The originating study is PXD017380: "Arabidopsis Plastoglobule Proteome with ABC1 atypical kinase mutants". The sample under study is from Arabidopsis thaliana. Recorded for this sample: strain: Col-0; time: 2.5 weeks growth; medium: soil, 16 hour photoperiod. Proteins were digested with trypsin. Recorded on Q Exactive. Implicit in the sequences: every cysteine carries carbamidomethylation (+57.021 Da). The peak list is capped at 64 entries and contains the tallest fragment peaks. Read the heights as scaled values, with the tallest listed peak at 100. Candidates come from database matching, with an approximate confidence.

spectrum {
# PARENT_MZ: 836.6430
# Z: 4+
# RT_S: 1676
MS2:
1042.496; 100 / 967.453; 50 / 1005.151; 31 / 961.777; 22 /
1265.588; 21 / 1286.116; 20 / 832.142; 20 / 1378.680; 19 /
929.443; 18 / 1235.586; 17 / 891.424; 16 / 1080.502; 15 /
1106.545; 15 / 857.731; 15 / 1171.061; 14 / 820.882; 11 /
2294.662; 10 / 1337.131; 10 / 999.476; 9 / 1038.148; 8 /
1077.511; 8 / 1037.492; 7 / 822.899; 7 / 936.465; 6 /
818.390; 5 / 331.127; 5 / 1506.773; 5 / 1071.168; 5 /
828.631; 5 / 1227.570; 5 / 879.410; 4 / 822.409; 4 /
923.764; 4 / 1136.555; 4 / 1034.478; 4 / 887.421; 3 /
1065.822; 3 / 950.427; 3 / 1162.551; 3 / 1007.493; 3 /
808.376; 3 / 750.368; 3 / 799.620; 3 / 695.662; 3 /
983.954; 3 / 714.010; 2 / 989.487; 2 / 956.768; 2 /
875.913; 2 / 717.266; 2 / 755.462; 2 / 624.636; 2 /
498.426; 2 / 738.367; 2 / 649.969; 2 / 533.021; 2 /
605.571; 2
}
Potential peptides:
  NTDLNNTTEEKPDVEHQIEEKENESSSVK | confident, 99%
Mods: none
Elemental formula: C136H219N39O59
Calculated monoisotopic mass: 3342.5335 Da
Mass error: +2.8 ppm
Explained intensity: 69%
Backbone bonds with an ion: 17 of 28
Taxon: Arabidopsis thaliana
Measured neutral mass: 3342.543 Da
Residues whose order the peaks leave open: N1-D3, P12-D13, V14-E15, H16-Q17, N23-K29
Assigned peaks: 331.127 is b3; 624.636 is y16+++; 750.368 is y7; 822.409 is y14++; 832.142 is p-H2O++++; 857.731 is y22+++; 879.410 is y8; 891.424 is y23+++; 929.443 is y24+++; 936.465 is y16++; 967.453 is y25+++; 989.487 is y9-H2O; 1005.151 is y26+++; 1007.493 is y9; 1042.496 is y18++; 1106.545 is y19++; 1136.555 is y10; 1162.551 is y20-NH3++; 1171.061 is y20++; 1235.586 is y21++; 1265.588 is y11; 1286.116 is y22++; 1378.680 is y12